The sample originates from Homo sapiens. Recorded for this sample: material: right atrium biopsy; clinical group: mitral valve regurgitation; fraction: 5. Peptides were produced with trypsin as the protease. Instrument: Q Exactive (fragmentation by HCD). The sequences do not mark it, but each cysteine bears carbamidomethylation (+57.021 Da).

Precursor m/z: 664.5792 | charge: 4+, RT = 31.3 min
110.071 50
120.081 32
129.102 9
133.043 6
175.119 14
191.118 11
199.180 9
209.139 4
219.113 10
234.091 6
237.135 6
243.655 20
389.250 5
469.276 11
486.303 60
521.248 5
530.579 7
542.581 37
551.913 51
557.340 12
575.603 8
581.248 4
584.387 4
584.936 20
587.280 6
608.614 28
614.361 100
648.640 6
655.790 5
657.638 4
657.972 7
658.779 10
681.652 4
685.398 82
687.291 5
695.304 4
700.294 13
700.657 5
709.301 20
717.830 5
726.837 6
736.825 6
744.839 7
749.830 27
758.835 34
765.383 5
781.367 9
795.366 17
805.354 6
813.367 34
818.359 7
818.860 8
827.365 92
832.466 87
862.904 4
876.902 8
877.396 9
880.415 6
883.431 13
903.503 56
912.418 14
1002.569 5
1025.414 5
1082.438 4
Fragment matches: 175.119 = y1 | 389.250 = y3 | 486.303 = y4 | 243.655 = y4^2 | 557.340 = y5 | 614.361 = y6 | 685.398 = y7 | 832.466 = y8 | 903.503 = y9 | 1002.569 = y10 | 581.248 = b4 | 1025.414 = b8 | 1082.438 = b9 | 658.779 = b11^2 | 709.301 = b12^2 | 758.835 = b13^2 | 827.365 = b14^2 | 551.913 = b14^3 | 876.902 = b15^2 | 584.936 = b15^3 | 912.418 = b16^2 | 608.614 = b16^3 | 657.638 = b17^3 | 469.276 = y4-NH3 | 700.294 = b12-H2O^2 | 749.830 = b13-H2O^2 | 818.359 = b14-H2O^2 | 818.860 = b14-NH3^2 | 133.043 = a1 | 234.091 = a2 | 191.118 = internal-AF-CO | 209.139 = internal-VH-CO | 219.113 = internal-AF | 237.135 = internal-VH | 110.071 = imm(H) | 120.081 = imm(F) | 657.972 = b17^3 iso1 | 877.396 = b15^2 iso1
Interpretation: CTYRPAM[Oxidation]EGPHTVHVAFAGAPITR - almost certain, 99%
Modifications: oxidation on M7
Error: +1.2 ppm
Bond coverage: 15 of 23
Measured neutral mass: 2654.288 Da
Residues whose order the peaks leave open: C1-R4, P5-E8, P10-H11, I22-T23